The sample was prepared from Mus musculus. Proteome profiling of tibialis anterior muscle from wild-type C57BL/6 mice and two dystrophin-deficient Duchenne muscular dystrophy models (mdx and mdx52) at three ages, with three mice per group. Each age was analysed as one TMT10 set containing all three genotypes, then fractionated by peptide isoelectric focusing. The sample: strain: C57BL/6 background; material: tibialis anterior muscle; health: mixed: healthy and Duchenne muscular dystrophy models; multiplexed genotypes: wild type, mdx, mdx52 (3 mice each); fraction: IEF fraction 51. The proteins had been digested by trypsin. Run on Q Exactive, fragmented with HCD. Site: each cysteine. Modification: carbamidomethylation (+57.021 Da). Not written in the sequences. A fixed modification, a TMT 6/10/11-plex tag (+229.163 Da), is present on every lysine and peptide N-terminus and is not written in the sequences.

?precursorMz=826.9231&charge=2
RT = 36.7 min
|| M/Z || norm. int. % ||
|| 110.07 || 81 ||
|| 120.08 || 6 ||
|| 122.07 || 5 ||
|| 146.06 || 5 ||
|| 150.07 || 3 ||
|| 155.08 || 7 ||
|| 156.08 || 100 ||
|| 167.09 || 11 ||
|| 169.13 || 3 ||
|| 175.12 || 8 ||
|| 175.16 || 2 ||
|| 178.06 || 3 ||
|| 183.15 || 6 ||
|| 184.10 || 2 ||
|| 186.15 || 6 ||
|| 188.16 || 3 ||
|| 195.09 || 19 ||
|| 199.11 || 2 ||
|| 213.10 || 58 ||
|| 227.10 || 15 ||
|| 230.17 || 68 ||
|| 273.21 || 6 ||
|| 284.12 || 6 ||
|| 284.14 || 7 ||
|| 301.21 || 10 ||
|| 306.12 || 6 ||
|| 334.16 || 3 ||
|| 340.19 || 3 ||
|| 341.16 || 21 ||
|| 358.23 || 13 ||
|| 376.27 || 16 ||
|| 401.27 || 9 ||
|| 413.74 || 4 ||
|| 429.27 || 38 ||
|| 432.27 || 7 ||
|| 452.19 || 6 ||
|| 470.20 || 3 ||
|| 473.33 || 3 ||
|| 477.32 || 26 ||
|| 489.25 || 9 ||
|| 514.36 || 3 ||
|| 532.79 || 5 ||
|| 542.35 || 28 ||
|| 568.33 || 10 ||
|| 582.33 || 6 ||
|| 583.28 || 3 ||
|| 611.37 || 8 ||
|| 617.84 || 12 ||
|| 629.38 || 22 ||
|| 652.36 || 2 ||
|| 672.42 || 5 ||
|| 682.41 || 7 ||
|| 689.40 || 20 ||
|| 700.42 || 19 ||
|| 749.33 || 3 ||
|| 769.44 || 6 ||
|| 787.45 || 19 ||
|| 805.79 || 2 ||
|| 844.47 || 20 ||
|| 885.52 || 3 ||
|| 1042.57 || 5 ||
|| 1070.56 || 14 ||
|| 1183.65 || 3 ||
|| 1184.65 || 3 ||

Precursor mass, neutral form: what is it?
Taking the proton mass 1.00728 off the m/z and then multiplying by 2 gives 1651.832 Da.

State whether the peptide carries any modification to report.
The answer is no.

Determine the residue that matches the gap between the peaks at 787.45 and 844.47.
They sit 57.02 apart, and that matches glycine (G) (residue mass 57.02).

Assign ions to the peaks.
156.08 -> y1 +H | 213.10 -> y2 +G | 284.14 -> y3 +A | 341.16 -> y4 +G | 470.20 -> y5 +E | 583.28 -> y6 +L | 301.21 -> b1 +A | 358.23 -> b2 +G | 429.27 -> b3 +A | 542.35 -> b4 +I | 629.38 -> b5 +S | 700.42 -> b6 +A | 787.45 -> b7 +S | 844.47 -> b8 +G | 1070.56 -> b10 +PE | 1183.65 -> b11 +L | 195.09 -> y2-H2O | 452.19 -> y5-H2O | 611.37 -> b5-H2O | 682.41 -> b6-H2O | 769.44 -> b7-H2O | 273.21 -> a1 | 401.27 -> a3 | 514.36 -> a4 | 672.42 -> a6 | 1042.57 -> a10 | 155.08 -> int(GP) | 199.11 -> int(PE-CO) | 227.10 -> int(PE) | 284.12 -> int(GPE) | 340.19 -> int(PEL) | 110.07 -> imm. H | 230.17 -> cleaved tag | 1184.65 -> b11 isotope

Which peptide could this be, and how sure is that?
AGAISASGPELEGAGH
ID confidence: almost certain

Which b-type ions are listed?
b1, b2, b3, b4, b5, b6, b7, b8, b10 and b11.

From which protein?
AHNAK nucleoprotein (Ahnak, E9Q616), residues 228 to 243.